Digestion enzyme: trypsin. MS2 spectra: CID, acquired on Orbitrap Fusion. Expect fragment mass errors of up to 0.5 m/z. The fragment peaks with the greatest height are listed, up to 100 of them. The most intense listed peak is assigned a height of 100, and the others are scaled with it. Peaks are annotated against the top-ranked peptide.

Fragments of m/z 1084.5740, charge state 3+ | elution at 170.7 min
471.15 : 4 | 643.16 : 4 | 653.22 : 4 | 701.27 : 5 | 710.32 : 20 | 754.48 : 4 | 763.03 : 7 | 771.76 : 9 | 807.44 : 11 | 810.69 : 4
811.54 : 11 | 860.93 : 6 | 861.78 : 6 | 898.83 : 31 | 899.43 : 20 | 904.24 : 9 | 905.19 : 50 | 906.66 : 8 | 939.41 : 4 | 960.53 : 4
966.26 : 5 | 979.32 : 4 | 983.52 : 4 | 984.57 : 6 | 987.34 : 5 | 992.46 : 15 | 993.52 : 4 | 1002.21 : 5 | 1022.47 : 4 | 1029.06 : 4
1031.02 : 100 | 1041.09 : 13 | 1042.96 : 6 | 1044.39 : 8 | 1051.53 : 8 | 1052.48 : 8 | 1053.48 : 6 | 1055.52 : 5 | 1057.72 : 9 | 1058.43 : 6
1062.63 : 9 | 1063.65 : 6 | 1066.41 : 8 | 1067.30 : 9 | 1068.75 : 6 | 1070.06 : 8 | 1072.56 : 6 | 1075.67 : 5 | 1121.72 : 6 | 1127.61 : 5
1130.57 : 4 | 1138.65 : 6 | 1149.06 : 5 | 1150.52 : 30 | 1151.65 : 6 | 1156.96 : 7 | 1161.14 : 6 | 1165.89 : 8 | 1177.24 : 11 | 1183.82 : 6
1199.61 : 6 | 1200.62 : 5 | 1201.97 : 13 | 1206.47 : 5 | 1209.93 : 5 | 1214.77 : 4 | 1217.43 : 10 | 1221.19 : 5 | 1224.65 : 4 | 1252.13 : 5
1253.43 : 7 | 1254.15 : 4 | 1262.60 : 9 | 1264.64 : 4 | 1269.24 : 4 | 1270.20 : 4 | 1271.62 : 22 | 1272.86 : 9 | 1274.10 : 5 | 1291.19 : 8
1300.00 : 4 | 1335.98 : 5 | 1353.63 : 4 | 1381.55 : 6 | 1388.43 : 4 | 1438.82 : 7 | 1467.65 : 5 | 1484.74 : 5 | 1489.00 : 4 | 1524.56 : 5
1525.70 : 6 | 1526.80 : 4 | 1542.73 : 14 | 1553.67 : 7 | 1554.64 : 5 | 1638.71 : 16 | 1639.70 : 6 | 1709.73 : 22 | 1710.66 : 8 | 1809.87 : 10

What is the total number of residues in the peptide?
A total of 25 residues.

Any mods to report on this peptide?
Yes, the peptide bears a TMT 6/10/11-plex tag on the N-terminus and a TMT 6/10/11-plex tag on K25.

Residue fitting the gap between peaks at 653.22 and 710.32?
Subtraction gives 57.10, which matches the residue mass of glycine (G) (57.02).

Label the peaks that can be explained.
y3 +YNK[+229.1629] at 653.22, y4 +G at 710.32, y6 +QT at 939.41, y8 +FM at 1217.43, y11 +PEV at 1542.73, y11++ at 771.76, y12++ +A at 807.44, y16++ at 1051.53, y18++ +GT at 1130.57, b2 +[+229.1629]-QL at 471.15, b7 at 992.46, b9 +GT at 1150.52, b13 at 1638.71, b14 +A at 1709.73, b15++ +P at 904.24, b19++ at 1156.96, b21++ +QT at 1271.62, b23++ +GY at 1381.55, y8-H2O at 1199.61, b21-H2O++ at 1262.60, b22-H2O++ at 1291.19, b7 13C at 993.52, b9 13C at 1151.65, y8-H2O 13C at 1200.62, b13 13C at 1639.70, b14 13C at 1710.66

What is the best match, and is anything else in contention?
[+229.1629]-QLAYSTVGTPDYIAPEVFMQTGYNK[+229.1629]
Certainty: probable, 90%

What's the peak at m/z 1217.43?
The ion y8 gives the peak at m/z 1217.43; it corresponds to the last 8 residues (FMQTGYNK), charge 1+.

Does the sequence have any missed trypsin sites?
No.